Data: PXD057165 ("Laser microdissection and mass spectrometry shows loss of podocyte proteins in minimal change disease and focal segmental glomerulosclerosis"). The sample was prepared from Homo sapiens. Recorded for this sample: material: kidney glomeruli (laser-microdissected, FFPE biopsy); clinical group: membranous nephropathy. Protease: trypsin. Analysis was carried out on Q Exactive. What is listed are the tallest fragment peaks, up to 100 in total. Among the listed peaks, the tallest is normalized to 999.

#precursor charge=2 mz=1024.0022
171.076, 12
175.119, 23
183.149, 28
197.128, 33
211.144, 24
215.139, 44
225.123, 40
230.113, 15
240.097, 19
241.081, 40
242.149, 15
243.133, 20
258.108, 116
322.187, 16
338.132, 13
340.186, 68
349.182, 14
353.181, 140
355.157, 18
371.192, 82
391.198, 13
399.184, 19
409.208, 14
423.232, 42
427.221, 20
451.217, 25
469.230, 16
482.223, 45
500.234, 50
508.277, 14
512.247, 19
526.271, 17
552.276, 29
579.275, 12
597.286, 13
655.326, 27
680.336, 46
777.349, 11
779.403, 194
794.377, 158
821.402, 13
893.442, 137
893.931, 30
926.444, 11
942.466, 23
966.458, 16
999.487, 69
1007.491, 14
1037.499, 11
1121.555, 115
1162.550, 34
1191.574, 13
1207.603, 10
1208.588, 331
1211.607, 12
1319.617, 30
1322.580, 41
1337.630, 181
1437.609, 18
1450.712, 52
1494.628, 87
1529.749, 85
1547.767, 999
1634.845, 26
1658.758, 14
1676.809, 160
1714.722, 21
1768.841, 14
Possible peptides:
#1 EIQEPLESVEVNQETFR (99%)
PTMs: none
Molecular formula: C88H139N23O33
Theoretical neutral mass: 2045.9906 Da
Share of listed intensity explained: 79%
Backbone bonds with an ion: 14 of 16
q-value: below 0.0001
Protein match: Nestin (NES, P48681)
Taxon: Homo sapiens
Order not shown by the fragments: E1-I2, V9-E10
Peak assignments:
- 175.119: y1 +R
- 322.187: y2 +F
- 423.232: y3 +T
- 552.276: y4 +E
- 680.336: y5 +Q
- 794.377: y6 +N
- 893.442: y7 +V
- 1121.555: y9 +VE
- 1208.588: y10 +S
- 1337.630: y11 +E
- 1450.712: y12 +L
- 1547.767: y13 +P
- 1676.809: y14 +E
- 243.133: b2 +EI
- 371.192: b3 +Q
- 500.234: b4 +E
- 597.286: b5 +P
- 926.444: b8 +LES
- 777.349: y6-NH3
- 1319.617: y11-H2O
- 1529.749: y13-H2O
- 893.931: y15-H2O^2
- 225.123: b2-H2O
- 353.181: b3-H2O
- 482.223: b4-H2O
- 579.275: b5-H2O
- 821.402: b7-H2O
- 215.139: a2
- 183.149: PL-CO internal
- 211.144: PL internal
- 230.113: QE-CO internal
- 240.097: QE-H2O internal
- 242.149: IQ internal
- 258.108: QE internal
- 340.186: EPL internal
- 427.221: PLES internal
- 469.230: EPLE internal
- 655.326: PLESVE internal